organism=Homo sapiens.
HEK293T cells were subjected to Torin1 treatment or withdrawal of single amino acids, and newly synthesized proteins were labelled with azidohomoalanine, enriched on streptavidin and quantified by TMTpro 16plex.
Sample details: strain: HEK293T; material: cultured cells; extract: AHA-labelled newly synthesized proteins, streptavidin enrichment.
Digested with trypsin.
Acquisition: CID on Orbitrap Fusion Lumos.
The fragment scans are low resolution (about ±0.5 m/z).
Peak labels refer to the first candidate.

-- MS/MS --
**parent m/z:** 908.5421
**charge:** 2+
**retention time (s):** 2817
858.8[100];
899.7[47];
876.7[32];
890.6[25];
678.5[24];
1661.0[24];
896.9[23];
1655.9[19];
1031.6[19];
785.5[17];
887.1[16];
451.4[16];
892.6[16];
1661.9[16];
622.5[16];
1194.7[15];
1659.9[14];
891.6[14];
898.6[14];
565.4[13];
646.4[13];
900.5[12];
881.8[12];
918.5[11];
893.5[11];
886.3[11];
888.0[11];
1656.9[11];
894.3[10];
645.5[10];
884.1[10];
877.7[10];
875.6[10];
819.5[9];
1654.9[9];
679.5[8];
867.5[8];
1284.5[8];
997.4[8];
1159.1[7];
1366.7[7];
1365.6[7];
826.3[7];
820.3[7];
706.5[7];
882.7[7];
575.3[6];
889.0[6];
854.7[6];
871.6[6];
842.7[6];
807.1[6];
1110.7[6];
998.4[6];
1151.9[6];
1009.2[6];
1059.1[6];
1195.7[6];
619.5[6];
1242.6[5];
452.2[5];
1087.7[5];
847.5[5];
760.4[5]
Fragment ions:
ion	m/z
y1	451.4
y2	565.4
y3	622.5
y4	785.5
y5	898.6
y7	1110.7
b3	619.5
b4	706.5
b5	819.5
b6	918.5
b7	1031.6
b8	1194.7
a4	678.5
a6	890.6
p-H2O++	899.7
y1 13C	452.2
b8 13C	1195.7
Assignment: [TMTpro]-SLNSLVLYGNK[TMTpro]
ID confidence: 99%
Modified residues: a TMTpro tag on the N-terminus and a TMTpro tag on K11; Precursor mass error: -3.0 ppm; Matched intensity: 31%; Cleavages seen: 8 of 10